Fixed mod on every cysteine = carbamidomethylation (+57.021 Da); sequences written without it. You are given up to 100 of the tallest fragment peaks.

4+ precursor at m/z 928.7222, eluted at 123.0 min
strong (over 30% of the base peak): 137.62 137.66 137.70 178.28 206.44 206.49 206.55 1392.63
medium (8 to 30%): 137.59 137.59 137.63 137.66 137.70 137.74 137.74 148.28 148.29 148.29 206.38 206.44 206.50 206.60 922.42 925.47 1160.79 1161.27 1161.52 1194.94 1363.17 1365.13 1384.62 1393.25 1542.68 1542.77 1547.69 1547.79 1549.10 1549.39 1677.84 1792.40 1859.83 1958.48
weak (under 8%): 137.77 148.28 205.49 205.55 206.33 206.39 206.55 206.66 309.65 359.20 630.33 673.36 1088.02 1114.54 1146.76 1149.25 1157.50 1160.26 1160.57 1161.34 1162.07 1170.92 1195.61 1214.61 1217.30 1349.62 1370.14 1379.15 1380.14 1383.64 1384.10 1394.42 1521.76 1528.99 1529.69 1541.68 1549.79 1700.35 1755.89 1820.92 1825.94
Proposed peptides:
1) WLQGQLPLGIGPGGFHGQTEHHVM(+15.99)GGLTTNVTDIK	0.60
Neutral mass: 3710.860 Da
Explained peaks: 1363.17 [c(26)++] | 1677.84 [c(32)++] | 1194.94 [c(34)+++] | 673.36 [z(6)] | 359.20 [z(3)] | 1088.02 [z(20)++] | 630.33 [c(5)]

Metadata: The sample material stems from Mus musculus. Synaptosomes cross-linked with 1 mM DSSO, urea denaturation, DTT/iodoacetamide, Lys-C and trypsin digestion, C18 desalting, SCX fractionation; C18 reversed-phase LC, Orbitrap Fusion CID-MS2-MS3-ETD-MS2. Sample conditions: material: hippocampal synaptosomes; treatment: DSSO cross-linking. The sample was digested using trypsin. Note that the data were acquired on LTQ Orbitrap with ETD fragmentation.